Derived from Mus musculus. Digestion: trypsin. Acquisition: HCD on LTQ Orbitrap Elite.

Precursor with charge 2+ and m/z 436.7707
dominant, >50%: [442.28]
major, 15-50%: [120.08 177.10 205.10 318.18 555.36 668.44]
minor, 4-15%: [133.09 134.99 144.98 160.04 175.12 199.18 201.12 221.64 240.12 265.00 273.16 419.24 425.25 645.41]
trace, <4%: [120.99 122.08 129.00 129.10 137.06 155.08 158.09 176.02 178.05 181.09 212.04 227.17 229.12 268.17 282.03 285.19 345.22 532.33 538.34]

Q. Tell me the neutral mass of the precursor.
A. First m/z − 1.00728, then × 2: 871.527 Da.

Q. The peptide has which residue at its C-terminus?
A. R (arginine).

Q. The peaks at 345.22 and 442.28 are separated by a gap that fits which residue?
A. Here the gap is 97.06, a match for proline (P) with its residue mass of 97.05.

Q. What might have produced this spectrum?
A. GFIIPGLR
ID confidence: 0.99

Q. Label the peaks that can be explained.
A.
120.08 imm(F)
155.08 int PG
158.09 y1-NH3
175.12 y1
177.10 a2
199.18 int II-CO
205.10 b2
221.64 y4^2
227.17 int II
268.17 int IPG
318.18 b3
345.22 y3
425.25 y4-NH3
442.28 y4
538.34 y5-NH3
555.36 y5
668.44 y6

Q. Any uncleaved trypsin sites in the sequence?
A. No, none.

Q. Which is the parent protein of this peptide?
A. Pyruvate dehydrogenase E1 component subunit alpha, testis-specific form, mitochondrial (Pdha2, P35487), residues 247 to 254.

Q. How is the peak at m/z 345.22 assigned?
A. m/z 345.22 is labelled y3, which refers to the last 3 residues (GLR), charge 1+.

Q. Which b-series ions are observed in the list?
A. b2 and b3.